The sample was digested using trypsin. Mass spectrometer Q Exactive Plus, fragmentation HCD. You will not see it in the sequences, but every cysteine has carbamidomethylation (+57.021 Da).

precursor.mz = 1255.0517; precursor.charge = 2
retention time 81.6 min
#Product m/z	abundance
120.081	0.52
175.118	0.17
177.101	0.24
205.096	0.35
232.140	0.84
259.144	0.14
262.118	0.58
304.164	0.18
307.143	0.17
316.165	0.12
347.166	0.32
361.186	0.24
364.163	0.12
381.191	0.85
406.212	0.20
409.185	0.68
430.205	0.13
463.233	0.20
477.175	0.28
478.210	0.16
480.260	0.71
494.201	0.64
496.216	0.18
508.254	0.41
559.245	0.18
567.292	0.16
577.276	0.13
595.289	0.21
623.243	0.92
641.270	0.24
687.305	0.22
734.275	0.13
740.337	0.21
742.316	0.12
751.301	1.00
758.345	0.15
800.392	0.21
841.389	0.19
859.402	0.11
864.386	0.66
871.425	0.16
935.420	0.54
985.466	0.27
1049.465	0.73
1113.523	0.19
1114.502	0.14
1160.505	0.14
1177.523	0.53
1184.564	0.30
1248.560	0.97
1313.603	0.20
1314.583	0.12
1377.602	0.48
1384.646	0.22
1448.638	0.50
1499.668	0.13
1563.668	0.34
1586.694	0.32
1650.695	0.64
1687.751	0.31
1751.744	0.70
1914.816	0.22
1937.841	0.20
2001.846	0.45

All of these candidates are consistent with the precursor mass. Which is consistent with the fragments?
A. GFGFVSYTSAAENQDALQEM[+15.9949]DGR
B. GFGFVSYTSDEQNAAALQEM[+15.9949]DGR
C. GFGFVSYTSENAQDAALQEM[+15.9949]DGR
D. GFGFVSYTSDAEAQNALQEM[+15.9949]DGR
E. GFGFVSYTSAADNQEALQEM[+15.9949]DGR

D

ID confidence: 0.99
What each peak is: [(120.081, "immonium F"), (175.118, "y1"), (177.101, "a2"), (205.096, "b2"), (232.140, "y2"), (262.118, "b3"), (304.164, "int GFV"), (347.166, "y3"), (381.191, "a4"), (409.185, "b4"), (430.205, "y4-CH4SO"), (477.175, "y4-NH3"), (480.260, "a5"), (494.201, "y4"), (508.254, "b5"), (559.245, "y5-CH4SO"), (567.292, "a6"), (577.276, "b6-H2O"), (595.289, "b6"), (623.243, "y5"), (687.305, "y6-CH4SO"), (734.275, "y6-NH3"), (740.337, "b7-H2O"), (751.301, "y6"), (758.345, "b7"), (800.392, "y7-CH4SO"), (841.389, "b8-H2O"), (859.402, "b8"), (864.386, "y7"), (871.425, "y8-CH4SO"), (935.420, "y8"), (985.466, "y9-CH4SO"), (1049.465, "y9"), (1113.523, "y10-CH4SO"), (1160.505, "y10-NH3"), (1177.523, "y10"), (1184.564, "y11-CH4SO"), (1248.560, "y11"), (1313.603, "y12-CH4SO"), (1377.602, "y12"), (1384.646, "y13-CH4SO"), (1448.638, "y13"), (1499.668, "y14-CH4SO"), (1563.668, "y14"), (1586.694, "y15-CH4SO"), (1650.695, "y15"), (1687.751, "y16-CH4SO"), (1751.744, "y16"), (1914.816, "y17"), (1937.841, "y18-CH4SO"), (2001.846, "y18")]